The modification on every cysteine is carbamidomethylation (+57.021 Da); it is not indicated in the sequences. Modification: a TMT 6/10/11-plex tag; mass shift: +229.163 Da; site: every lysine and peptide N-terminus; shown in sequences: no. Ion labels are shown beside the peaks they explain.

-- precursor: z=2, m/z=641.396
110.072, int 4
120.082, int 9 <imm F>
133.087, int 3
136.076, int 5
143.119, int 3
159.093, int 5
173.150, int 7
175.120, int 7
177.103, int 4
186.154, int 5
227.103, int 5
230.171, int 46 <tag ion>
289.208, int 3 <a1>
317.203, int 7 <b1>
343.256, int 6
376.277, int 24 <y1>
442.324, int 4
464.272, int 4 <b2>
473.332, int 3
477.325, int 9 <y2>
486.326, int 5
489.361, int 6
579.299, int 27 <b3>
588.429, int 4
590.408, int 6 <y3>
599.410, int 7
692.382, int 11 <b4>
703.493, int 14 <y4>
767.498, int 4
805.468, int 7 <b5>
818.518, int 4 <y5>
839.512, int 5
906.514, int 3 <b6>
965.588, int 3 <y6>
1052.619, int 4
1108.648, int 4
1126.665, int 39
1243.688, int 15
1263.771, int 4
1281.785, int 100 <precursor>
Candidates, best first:
1. SFDLLTK - confident, 99%
Modified residues: only the fixed ones
Formula: C54[13C]8H102N10[15N]2O16
Theoretical neutral mass: 1280.7746 Da
Backbone bonds with an ion: 6 of 6
Cleavage: one end was not made by the enzyme
Order not fixed by the main ion series: none

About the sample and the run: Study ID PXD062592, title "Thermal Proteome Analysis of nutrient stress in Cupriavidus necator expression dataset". This sample is of Cupriavidus necator H16 origin. Experimental condition: strain: H16; material: cells. Enzyme: trypsin. The instrument used was Q Exactive. Fragment peaks have been charge-reduced to 1+ wherever their charge could be determined.